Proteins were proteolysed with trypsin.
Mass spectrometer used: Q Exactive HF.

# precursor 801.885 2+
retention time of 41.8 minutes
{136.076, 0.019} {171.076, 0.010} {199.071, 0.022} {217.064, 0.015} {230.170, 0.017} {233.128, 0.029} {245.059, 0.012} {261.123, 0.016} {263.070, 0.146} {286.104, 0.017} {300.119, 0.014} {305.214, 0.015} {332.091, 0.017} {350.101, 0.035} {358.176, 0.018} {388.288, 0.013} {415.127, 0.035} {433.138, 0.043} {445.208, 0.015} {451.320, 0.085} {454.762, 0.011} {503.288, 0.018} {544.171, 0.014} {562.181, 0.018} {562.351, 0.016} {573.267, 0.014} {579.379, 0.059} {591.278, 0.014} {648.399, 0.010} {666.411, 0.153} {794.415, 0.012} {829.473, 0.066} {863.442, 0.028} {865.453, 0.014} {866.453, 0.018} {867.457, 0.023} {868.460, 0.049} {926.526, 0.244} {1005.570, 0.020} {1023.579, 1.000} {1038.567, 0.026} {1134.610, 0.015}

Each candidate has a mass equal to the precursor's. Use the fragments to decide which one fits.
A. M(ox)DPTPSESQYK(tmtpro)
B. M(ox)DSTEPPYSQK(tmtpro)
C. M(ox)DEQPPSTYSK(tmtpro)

M(ox)DSTEPPYSQK(tmtpro) (B). Matched fragment ions of the b and y series: 3 for A, 8 for B and 2 for C.

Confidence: 99%
Peak identities:
  136.076 imm. Y
  199.071 b2-CH4SO
  233.128 int(PY-CO)
  245.059 b2-H2O
  261.123 int(PY)
  263.070 b2
  286.104 b3-CH4SO
  305.214 cleaved tag
  332.091 b3-H2O
  350.101 b3
  358.176 int(PPY)
  433.138 b4-H2O
  445.208 int(PPYS)
  451.320 y1
  454.762 y5-H2O(2+)
  503.288 y6-H2O(2+)
  562.181 b5-H2O
  562.351 y2-NH3
  573.267 int(PPYSQ)
  579.379 y2
  648.399 y3-H2O
  666.411 y3
  829.473 y4
  926.526 y5
  1005.570 y6-H2O
  1023.579 y6
  1134.610 y7-H2O